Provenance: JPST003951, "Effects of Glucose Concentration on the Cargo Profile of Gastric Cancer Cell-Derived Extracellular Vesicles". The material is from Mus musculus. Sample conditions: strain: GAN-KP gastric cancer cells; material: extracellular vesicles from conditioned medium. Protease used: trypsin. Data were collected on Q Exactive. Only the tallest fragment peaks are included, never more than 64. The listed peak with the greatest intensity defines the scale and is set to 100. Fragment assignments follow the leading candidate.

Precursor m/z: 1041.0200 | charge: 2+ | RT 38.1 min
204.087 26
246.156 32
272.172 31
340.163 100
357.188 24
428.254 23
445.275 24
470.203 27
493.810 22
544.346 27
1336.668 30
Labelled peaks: 445.275: y_4+, 544.346: y_5+ +V, 357.188: b_3+ +EAR, 428.254: y_4-NH3+, 340.163: b_3-NH3+
First choice: EARFLENQEQEYVQAVK [0.60]
Neutral mass: 2080.025 Da